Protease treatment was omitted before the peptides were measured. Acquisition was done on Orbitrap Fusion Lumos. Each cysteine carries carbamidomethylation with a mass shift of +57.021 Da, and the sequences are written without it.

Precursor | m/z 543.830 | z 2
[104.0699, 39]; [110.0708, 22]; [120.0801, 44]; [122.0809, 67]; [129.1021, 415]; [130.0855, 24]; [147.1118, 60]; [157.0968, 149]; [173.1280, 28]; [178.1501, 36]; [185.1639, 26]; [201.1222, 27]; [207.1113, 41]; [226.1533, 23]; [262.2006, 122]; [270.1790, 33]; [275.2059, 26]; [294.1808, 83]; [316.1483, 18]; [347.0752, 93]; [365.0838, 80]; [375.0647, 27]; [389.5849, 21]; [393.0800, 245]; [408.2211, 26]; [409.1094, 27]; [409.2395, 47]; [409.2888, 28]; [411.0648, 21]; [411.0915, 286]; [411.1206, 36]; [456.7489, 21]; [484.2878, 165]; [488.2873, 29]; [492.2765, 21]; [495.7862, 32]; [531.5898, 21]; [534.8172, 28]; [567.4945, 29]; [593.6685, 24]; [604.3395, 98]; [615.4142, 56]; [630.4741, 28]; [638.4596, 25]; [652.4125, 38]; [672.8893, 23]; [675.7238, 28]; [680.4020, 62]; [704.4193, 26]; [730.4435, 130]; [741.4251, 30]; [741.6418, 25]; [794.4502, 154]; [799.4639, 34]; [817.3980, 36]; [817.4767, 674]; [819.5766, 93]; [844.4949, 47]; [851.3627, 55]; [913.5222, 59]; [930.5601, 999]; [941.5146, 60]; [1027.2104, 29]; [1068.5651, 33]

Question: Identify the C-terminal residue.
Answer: Lysine [K].

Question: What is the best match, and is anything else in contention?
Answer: GVLSDINLKK (confident)

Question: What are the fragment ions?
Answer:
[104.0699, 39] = ?; [110.0708, 22] = ?; [120.0801, 44] = ?; [122.0809, 67] = ?; [129.1021, 415] = a2; [130.0855, 24] = y1-NH3; [147.1118, 60] = y1; [157.0968, 149] = b2; [173.1280, 28] = internal LS-CO; [178.1501, 36] = ?; [185.1639, 26] = ?; [201.1222, 27] = internal LS; [207.1113, 41] = ?; [226.1533, 23] = ?; [262.2006, 122] = ?; [270.1790, 33] = b3; [275.2059, 26] = y2; [294.1808, 83] = ?; [316.1483, 18] = internal LSD; [347.0752, 93] = ?; [365.0838, 80] = ?; [375.0647, 27] = ?; [389.5849, 21] = ?; [393.0800, 245] = ?; [408.2211, 26] = ?; [409.1094, 27] = ?; [409.2395, 47] = y7^2+; [409.2888, 28] = ?; [411.0648, 21] = ?; [411.0915, 286] = ?; [411.1206, 36] = ?; [456.7489, 21] = ?; [484.2878, 165] = ?; [488.2873, 29] = ?; [492.2765, 21] = ?; [495.7862, 32] = ?; [531.5898, 21] = ?; [534.8172, 28] = precursor-H2O^2+; [567.4945, 29] = ?; [593.6685, 24] = ?; [604.3395, 98] = ?; [615.4142, 56] = y5; [630.4741, 28] = ?; [638.4596, 25] = ?; [652.4125, 38] = ?; [672.8893, 23] = ?; [675.7238, 28] = ?; [680.4020, 62] = ?; [704.4193, 26] = ?; [730.4435, 130] = y6; [741.4251, 30] = ?; [741.6418, 25] = ?; [794.4502, 154] = ?; [799.4639, 34] = y7-H2O; [817.3980, 36] = ?; [817.4767, 674] = y7; [819.5766, 93] = ?; [844.4949, 47] = ?; [851.3627, 55] = ?; [913.5222, 59] = y8-NH3; [930.5601, 999] = y8; [941.5146, 60] = ?; [1027.2104, 29] = ?; [1068.5651, 33] = ?

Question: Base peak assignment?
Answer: The annotation at m/z 930.5601 is y8, which stands for the last 8 residues (LSDINLKK), charge 1+.